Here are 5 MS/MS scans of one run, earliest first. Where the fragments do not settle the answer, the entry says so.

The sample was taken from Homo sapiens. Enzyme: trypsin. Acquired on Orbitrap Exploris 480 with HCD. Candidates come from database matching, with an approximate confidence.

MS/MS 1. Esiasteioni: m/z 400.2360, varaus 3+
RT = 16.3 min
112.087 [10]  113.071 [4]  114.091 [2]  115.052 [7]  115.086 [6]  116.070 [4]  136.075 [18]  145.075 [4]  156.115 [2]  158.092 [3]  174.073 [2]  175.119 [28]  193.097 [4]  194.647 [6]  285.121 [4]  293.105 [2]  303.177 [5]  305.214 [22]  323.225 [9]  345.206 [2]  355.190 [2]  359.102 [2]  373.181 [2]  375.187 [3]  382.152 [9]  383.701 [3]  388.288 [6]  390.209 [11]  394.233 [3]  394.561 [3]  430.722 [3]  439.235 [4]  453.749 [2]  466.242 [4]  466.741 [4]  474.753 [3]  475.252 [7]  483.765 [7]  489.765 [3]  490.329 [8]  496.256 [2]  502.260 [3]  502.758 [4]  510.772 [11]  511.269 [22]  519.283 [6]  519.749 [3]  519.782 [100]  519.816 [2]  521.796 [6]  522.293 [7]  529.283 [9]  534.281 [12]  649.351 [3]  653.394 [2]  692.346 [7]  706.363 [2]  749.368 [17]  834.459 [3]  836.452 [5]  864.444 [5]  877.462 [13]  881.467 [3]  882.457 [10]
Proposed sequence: K(tmtpro)GYRSQR
Conf.: low, 60%
Other candidates: (tmtpro)-KGYRSQR (very low, 35%)
The site of the modification is ambiguous.
Source protein: Vitronectin (VTN, P04004) | Taxon: Homo sapiens
Peak identities, assuming the first:
175.119 y1
303.177 y2
390.209 y3
355.190 y5^2
383.701 y6^2
490.329 b2
653.394 b3
158.092 y1-NH3
373.181 y3-NH3
529.283 y4-NH3
692.346 y5-NH3
749.368 y6-NH3
375.187 y6-NH3^2
394.233 prec-H2O^3
394.561 prec-NH3^3
112.087 Imm-R-NH3
136.075 Imm-Y
305.214 whole tag

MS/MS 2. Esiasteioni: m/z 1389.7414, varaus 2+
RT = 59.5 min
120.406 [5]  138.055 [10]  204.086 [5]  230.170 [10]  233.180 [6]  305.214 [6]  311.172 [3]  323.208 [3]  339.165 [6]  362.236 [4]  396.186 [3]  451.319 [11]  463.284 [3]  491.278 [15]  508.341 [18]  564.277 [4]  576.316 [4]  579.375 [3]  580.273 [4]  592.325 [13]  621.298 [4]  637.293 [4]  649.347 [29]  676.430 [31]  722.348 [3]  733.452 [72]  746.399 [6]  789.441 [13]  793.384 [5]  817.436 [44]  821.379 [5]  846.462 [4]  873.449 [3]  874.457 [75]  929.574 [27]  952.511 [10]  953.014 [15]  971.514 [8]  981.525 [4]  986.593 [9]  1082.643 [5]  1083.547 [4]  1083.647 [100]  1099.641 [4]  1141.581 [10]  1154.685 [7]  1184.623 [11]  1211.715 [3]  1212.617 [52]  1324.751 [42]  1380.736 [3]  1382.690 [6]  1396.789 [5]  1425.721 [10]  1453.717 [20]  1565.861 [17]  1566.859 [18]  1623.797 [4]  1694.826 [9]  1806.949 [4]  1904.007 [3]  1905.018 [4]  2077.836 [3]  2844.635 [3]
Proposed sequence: (tmtpro)-GETGPAGRPGEVGPPGPPGPAGEK(tmtpro) via the M+2 peak
Conf.: very low, 30%
Peak identities:
451.319 y1
362.236 b1
491.278 b2
592.325 b3
649.347 b4
746.399 b5
817.436 b6
874.457 b7
1184.623 b10
463.284 a2
789.441 a6
846.462 a7
305.214 whole tag

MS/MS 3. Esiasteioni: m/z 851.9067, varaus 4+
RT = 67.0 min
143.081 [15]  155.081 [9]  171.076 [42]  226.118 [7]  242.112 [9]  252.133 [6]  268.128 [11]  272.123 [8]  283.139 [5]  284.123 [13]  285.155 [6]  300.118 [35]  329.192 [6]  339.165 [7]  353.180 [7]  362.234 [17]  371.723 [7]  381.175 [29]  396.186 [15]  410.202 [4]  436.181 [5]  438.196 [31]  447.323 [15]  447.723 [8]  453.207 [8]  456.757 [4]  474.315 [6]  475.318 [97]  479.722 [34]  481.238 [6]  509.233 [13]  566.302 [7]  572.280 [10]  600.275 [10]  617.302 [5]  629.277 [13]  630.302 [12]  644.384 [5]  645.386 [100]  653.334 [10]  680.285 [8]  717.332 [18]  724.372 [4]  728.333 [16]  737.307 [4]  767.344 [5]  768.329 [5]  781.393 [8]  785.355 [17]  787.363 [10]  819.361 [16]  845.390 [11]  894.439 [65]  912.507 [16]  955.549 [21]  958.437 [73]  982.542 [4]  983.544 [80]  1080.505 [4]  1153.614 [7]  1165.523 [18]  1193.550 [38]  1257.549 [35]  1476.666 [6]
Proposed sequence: (tmtpro)-GLP(ox)GPP(ox)GAP(ox)GPQGFQGPPGEP(ox)GEP(ox)GASGPM(ox)GPR
Conf.: very low, 35%
Other candidates: (tmtpro)-GLP(ox)GPP(ox)GAP(ox)GPQGFQGPPGEP(ox)GEP(ox)GASGP(ox)MGPR (very low, 5%)
The site of the modification is ambiguous.
Peak identities, assuming the first:
329.192 y3
630.302 y6
717.332 y7
845.390 y9
958.437 y10
479.722 y10^2
1257.549 y13
629.277 y13^2
819.361 y17^2
362.234 b1
475.318 b2
645.386 b4
912.507 b7
983.544 b8
1153.614 b10
566.302 y6-CH4SO
653.334 y7-CH4SO
724.372 y8-CH4SO
781.393 y9-CH4SO
894.439 y10-CH4SO
447.723 y10-CH4SO^2
1080.505 y12-CH4SO
1193.550 y13-CH4SO
1476.666 y16-CH4SO
787.363 y17-CH4SO^2
447.323 a2
955.549 a8
143.081 int(P(ox)G-CO)
155.081 int(GP)
171.076 int(P(ox)G)
226.118 int(PQ)
242.112 int(P(ox)GA)
252.133 int(GPP)
268.128 int(P(ox)GP)
283.139 int(GPQ)
284.123 int(PGE)
300.118 int(GEP(ox))
339.165 int(PP(ox)GA)
381.175 int(P(ox)GPP(ox))
396.186 int(P(ox)GPQ)
438.196 int(P(ox)GPP(ox)G)
453.207 int(P(ox)GPQG)
509.233 int(P(ox)GPP(ox)GA)
600.275 int(P(ox)GPQGF)

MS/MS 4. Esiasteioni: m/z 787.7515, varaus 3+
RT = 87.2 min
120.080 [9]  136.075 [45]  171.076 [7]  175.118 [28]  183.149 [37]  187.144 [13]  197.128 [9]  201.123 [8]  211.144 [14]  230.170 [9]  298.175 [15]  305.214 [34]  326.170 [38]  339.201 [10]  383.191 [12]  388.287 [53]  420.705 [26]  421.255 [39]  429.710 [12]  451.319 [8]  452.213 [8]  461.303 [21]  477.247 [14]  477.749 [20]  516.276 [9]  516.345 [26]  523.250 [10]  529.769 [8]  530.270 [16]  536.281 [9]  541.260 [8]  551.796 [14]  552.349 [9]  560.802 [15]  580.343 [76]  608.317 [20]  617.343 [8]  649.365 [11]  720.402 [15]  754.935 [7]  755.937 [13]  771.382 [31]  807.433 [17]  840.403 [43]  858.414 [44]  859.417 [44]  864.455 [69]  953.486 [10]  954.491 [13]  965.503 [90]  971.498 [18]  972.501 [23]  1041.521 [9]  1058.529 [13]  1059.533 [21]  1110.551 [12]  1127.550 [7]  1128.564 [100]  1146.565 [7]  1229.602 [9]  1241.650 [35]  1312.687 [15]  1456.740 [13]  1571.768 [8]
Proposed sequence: M(ox)K(tmtpro)PLDGSALYTGSALDFVR
Conf.: high, 98%
Source protein: Collagen alpha-3(VI) chain (COL6A3, P12111) | Taxon: Homo sapiens
Peak identities:
175.118 y1
421.255 y3
536.281 y4
649.365 y5
720.402 y6
807.433 y7
864.455 y8
965.503 y9
1128.564 y10
1241.650 y11
1312.687 y12
1456.740 y14
1571.768 y15
580.343 b2
339.201 b3^2
560.802 b8^2
617.343 b9^2
1110.551 y10-H2O
516.345 b2-CH4SO
516.276 b7-H2O^2
551.796 b8-H2O^2
552.349 a2
183.149 int(PL-CO)
211.144 int(PL)
326.170 int(PLD)
383.191 int(PLDG)
541.260 int(PLDGSA)
120.080 Imm-F
136.075 Imm-Y
305.214 whole tag

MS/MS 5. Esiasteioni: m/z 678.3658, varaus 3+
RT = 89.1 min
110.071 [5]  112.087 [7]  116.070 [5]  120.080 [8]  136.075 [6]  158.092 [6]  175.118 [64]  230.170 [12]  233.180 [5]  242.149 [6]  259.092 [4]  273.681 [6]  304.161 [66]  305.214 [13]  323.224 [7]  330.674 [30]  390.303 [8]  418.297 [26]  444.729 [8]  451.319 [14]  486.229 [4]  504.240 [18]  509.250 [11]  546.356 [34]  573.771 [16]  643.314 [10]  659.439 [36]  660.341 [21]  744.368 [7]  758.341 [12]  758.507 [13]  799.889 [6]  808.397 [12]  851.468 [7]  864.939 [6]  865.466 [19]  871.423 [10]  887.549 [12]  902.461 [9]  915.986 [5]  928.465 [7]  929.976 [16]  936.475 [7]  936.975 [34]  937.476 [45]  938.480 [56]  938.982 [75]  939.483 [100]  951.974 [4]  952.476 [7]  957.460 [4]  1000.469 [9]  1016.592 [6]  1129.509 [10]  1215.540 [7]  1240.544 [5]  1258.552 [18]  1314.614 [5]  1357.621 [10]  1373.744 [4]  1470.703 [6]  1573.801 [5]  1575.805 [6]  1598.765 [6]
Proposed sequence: (tmtpro)-IQLVEEELDRAQ(deam)ER
Conf.: high, 98%
Peak identities:
175.118 y1
304.161 y2
504.240 y4
660.341 y5
330.674 y5^2
444.729 y7^2
509.250 y8^2
573.771 y9^2
744.368 y12^2
808.397 y13^2
418.297 b1
546.356 b2
659.439 b3
758.507 b4
887.549 b5
1016.592 b6
1373.744 b9
865.466 b12^2
158.092 y1-NH3
486.229 y4-H2O
643.314 y5-NH3
758.341 y6-NH3
871.423 y7-NH3
1000.469 y8-NH3
1129.509 y9-NH3
1258.552 y10-NH3
1357.621 y11-NH3
1470.703 y12-NH3
1598.765 y13-NH3
799.889 y13-NH3^2
390.303 a1
242.149 int(QL)
259.092 int(EE)
112.087 Imm-R-NH3
305.214 whole tag